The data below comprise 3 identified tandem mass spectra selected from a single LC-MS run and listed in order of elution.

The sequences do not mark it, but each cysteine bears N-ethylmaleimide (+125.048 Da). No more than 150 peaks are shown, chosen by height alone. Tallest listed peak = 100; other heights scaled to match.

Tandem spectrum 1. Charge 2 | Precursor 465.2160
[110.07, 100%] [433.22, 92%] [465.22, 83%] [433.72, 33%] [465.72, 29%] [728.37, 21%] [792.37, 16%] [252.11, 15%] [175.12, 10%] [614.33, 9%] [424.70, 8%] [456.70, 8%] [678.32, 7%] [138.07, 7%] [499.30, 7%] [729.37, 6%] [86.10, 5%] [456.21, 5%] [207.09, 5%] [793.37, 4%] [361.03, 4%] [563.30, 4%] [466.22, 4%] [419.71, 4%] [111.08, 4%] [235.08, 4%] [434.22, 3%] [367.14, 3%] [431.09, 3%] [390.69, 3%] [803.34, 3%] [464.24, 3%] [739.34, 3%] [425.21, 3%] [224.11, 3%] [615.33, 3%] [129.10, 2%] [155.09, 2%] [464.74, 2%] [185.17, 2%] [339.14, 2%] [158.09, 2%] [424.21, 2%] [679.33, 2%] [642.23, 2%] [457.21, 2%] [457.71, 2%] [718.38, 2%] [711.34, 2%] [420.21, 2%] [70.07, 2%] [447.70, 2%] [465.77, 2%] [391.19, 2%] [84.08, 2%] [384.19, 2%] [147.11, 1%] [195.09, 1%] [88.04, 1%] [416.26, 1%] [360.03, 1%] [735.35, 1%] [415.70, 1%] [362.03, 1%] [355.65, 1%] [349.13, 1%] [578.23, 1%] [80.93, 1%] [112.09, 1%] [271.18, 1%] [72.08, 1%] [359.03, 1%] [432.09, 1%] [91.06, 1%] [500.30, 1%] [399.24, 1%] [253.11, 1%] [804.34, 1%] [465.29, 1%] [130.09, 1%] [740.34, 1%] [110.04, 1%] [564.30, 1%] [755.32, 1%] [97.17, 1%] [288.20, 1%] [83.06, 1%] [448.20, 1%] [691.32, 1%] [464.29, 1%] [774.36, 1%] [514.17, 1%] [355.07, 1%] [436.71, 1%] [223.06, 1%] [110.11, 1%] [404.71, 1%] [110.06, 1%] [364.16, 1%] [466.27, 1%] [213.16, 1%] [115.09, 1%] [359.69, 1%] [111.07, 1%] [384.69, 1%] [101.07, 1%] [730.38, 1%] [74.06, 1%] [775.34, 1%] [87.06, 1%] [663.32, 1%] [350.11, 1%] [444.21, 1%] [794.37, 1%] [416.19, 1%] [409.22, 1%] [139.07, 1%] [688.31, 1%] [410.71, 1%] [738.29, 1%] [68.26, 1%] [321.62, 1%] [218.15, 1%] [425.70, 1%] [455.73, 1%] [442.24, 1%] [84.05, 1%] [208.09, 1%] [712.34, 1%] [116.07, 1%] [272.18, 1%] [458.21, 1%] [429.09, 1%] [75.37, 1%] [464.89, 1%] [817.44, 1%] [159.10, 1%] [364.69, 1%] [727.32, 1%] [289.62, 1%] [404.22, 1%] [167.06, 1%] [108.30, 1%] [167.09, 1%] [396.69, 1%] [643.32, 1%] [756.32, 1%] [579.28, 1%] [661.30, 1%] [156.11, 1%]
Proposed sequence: HNDM[Oxidation]QIR
Probability correct: 99%
Other candidates: none
Explained peaks: [(84.05, "imm Q-NH3"), (86.10, "imm L/I"), (87.06, "imm N"), (88.04, "imm D"), (101.07, "imm Q"), (110.07, "imm H"), (111.08, "imm H M+1"), (112.09, "imm R-NH3"), (158.09, "y1-NH3"), (175.12, "y1"), (224.11, "a2"), (235.08, "b2-NH3"), (252.11, "b2"), (253.11, "b2 M+1"), (271.18, "y2-NH3"), (288.20, "y2"), (321.62, "b5²⁺"), (339.14, "a3"), (349.13, "b3-H2O"), (350.11, "b3-NH3"), (364.69, "y6-CH4SO²⁺"), (367.14, "b3"), (396.69, "y6²⁺"), (399.24, "y3-NH3"), (416.26, "y3"), (433.22, "parent-CH4SO²⁺"), (433.72, "parent-CH4SO²⁺ M+1"), (434.22, "parent-CH4SO²⁺ M+2"), (456.21, "parent-H2O²⁺"), (456.70, "parent-NH3²⁺"), (457.21, "parent-NH3²⁺ M+1"), (457.71, "parent-NH3²⁺ M+2"), (458.21, "parent-NH3²⁺ M+3"), (465.22, "parent²⁺"), (465.72, "parent²⁺ M+1"), (466.22, "parent²⁺ M+2"), (499.30, "y4-CH4SO"), (500.30, "y4-CH4SO M+1"), (514.17, "b4"), (563.30, "y4"), (564.30, "y4 M+1"), (578.23, "b5-CH4SO"), (614.33, "y5-CH4SO"), (615.33, "y5-CH4SO M+1"), (642.23, "b5"), (661.30, "y5-NH3"), (678.32, "y5"), (679.33, "y5 M+1"), (691.32, "b6-CH4SO"), (727.32, "a6"), (728.37, "y6-CH4SO"), (729.37, "y6-CH4SO M+1"), (730.38, "y6-CH4SO M+2"), (738.29, "b6-NH3"), (755.32, "b6"), (756.32, "b6 M+1"), (774.36, "y6-H2O"), (775.34, "y6-NH3"), (792.37, "y6"), (793.37, "y6 M+1"), (794.37, "y6 M+2")]

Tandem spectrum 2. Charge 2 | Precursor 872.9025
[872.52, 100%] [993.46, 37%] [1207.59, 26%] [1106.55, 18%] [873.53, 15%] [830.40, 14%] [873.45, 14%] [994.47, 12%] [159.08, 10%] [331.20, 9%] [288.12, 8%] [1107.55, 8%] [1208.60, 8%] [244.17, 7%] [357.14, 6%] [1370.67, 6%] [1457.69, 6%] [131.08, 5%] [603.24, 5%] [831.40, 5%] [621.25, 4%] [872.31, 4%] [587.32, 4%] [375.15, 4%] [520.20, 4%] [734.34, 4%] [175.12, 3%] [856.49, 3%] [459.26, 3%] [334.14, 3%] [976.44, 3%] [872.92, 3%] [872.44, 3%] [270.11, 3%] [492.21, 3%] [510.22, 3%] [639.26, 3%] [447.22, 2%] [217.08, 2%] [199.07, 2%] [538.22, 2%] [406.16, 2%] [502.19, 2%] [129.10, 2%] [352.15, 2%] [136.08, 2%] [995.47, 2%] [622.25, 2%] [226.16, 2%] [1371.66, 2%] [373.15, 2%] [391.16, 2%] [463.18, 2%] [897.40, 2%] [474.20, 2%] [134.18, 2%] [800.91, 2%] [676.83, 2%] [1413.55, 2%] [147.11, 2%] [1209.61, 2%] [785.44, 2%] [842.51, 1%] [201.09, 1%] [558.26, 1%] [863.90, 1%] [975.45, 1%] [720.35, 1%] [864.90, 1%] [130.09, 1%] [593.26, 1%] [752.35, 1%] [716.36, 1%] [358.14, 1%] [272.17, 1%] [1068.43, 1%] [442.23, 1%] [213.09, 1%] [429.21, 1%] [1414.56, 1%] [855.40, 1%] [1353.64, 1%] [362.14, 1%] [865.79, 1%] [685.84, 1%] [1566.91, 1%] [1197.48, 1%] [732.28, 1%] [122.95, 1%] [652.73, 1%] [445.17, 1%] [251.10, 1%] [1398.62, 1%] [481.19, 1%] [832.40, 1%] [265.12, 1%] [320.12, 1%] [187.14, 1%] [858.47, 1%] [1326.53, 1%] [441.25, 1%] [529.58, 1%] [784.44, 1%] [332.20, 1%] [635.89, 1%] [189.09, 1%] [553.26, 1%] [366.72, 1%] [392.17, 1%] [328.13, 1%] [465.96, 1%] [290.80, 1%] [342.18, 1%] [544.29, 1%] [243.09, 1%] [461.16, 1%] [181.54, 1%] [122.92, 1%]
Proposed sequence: SAESYTIYNEQQSPK
Probability correct: 99%
Other candidates: none
Explained peaks: [(129.10, "y1-H2O"), (130.09, "y1-NH3"), (131.08, "a2"), (136.08, "imm Y"), (147.11, "y1"), (159.08, "b2"), (189.09, "int ES-CO"), (199.07, "int ES-H2O"), (201.09, "int AE"), (217.08, "int ES"), (226.16, "y2-H2O"), (244.17, "y2"), (251.10, "int SY"), (265.12, "int YT"), (270.11, "b3-H2O"), (288.12, "b3"), (331.20, "y3"), (332.20, "y3 M+1"), (334.14, "int SYT-H2O"), (352.15, "int SYT"), (357.14, "b4-H2O"), (358.14, "b4-H2O M+1"), (375.15, "b4"), (441.25, "y4-H2O"), (442.23, "y4-NH3"), (459.26, "y4"), (481.19, "int ESYT"), (510.22, "a5"), (520.20, "b5-H2O"), (538.22, "b5"), (587.32, "y5"), (621.25, "b6-H2O"), (622.25, "b6-H2O M+1"), (639.26, "b6"), (676.83, "y11-H2O²⁺"), (685.84, "y11²⁺"), (716.36, "y6"), (720.35, "y12-H2O²⁺"), (734.34, "b7-H2O"), (752.35, "b7"), (830.40, "y7"), (831.40, "y7 M+1"), (832.40, "y7 M+2"), (863.90, "parent-H2O²⁺"), (897.40, "b8-H2O"), (975.45, "y8-H2O"), (976.44, "y8-NH3"), (993.46, "y8"), (994.47, "y8 M+1"), (995.47, "y8 M+2"), (1106.55, "y9"), (1107.55, "y9 M+1"), (1207.59, "y10"), (1208.60, "y10 M+1"), (1209.61, "y10 M+2"), (1353.64, "y11-NH3"), (1370.67, "y11"), (1371.66, "y11 M+1"), (1457.69, "y12")]

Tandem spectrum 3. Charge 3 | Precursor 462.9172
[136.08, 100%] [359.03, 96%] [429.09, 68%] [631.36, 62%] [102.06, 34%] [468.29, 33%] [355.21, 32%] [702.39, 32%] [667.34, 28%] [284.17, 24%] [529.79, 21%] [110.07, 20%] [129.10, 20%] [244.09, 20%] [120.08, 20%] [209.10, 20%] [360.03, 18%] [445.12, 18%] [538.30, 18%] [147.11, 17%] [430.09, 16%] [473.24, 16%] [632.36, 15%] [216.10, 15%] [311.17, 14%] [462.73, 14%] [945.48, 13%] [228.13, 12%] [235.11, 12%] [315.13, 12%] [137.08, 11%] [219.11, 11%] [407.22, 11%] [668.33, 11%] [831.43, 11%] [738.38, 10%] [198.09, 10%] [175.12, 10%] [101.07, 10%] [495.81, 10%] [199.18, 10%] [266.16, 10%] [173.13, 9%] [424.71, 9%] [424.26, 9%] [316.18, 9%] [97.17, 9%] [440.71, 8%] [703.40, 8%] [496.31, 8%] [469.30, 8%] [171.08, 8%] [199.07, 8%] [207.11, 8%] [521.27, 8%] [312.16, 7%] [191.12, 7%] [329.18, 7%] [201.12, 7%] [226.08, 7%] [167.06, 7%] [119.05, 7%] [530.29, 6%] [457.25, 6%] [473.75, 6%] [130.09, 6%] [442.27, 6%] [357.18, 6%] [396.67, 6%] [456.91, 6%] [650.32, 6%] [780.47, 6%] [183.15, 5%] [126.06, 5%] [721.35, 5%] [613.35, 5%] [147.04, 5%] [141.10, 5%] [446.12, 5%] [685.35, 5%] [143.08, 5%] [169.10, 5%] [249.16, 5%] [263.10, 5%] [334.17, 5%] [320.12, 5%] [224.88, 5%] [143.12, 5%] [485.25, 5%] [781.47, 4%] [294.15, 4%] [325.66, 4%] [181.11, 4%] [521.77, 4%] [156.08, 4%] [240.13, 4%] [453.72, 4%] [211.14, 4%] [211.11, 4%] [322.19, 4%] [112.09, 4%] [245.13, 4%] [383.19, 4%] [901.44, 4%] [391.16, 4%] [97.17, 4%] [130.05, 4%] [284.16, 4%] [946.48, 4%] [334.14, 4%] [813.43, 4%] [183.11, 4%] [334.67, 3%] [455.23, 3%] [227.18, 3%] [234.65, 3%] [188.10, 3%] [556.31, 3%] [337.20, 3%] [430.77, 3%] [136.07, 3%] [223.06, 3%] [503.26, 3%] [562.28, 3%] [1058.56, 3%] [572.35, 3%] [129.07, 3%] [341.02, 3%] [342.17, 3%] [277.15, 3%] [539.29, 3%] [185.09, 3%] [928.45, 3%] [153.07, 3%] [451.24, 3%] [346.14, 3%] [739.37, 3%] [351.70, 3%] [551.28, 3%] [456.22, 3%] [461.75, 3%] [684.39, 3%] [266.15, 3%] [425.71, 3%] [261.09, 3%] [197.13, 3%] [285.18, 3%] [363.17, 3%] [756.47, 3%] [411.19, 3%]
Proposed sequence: QSILNEAYLAHK
Probability correct: 99%
Other candidates: none
Explained peaks: [(101.07, "a1"), (102.06, "imm E"), (110.07, "imm H"), (129.10, "y1-H2O"), (130.09, "y1-NH3"), (136.08, "imm Y"), (137.08, "imm Y M+1"), (147.11, "y1"), (173.13, "int SI-CO"), (181.11, "int AH-CO"), (183.11, "int SI-H2O"), (188.10, "a2"), (198.09, "b2-H2O"), (199.07, "b2-NH3"), (199.18, "int IL-CO"), (201.12, "int SI"), (207.11, "int AY-CO"), (209.10, "int AH"), (216.10, "b2"), (226.08, "int NE-H2O"), (227.18, "int IL"), (228.13, "int LN"), (234.65, "y4²⁺"), (235.11, "int AY"), (244.09, "int NE"), (249.16, "int YL-CO"), (266.16, "y2-H2O"), (277.15, "int YL"), (284.17, "y2"), (285.18, "y2 M+1"), (311.17, "b3-H2O"), (312.16, "b3-NH3"), (315.13, "int NEA"), (316.18, "y5²⁺"), (322.19, "int LAH"), (329.18, "b3"), (337.20, "y3-H2O"), (351.70, "y6²⁺"), (355.21, "y3"), (357.18, "int LNE"), (407.22, "y7-H2O²⁺"), (424.26, "b4-H2O"), (442.27, "b4"), (456.91, "parent-H2O³⁺"), (457.25, "parent-H2O³⁺ M+1"), (468.29, "y4"), (469.30, "y4 M+1"), (473.24, "y8²⁺"), (473.75, "y8²⁺ M+1"), (485.25, "int YLAH"), (521.27, "y9-NH3²⁺"), (521.77, "y9-NH3²⁺ M+1"), (529.79, "y9²⁺"), (530.29, "y9²⁺ M+1"), (538.30, "b5-H2O"), (539.29, "b5-NH3"), (556.31, "b5"), (631.36, "y5"), (632.36, "y5 M+1"), (667.34, "b6-H2O"), (668.33, "b6-NH3"), (685.35, "b6"), (702.39, "y6"), (703.40, "y6 M+1"), (738.38, "b7-H2O"), (813.43, "y7-H2O"), (831.43, "y7"), (901.44, "b8-H2O"), (928.45, "y8-NH3"), (945.48, "y8"), (946.48, "y8 M+1"), (1058.56, "y9")]

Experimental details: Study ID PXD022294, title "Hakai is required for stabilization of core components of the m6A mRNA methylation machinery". The sample material stems from Drosophila melanogaster. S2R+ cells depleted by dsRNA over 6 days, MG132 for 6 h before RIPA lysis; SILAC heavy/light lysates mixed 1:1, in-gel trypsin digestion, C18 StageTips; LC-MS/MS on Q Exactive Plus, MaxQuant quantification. Experimental condition: strain: S2R+; material: cells; genotype: control knockdown (lacZ dsRNA). The sample was digested using trypsin. Instrument: Q Exactive Plus (fragmentation by HCD).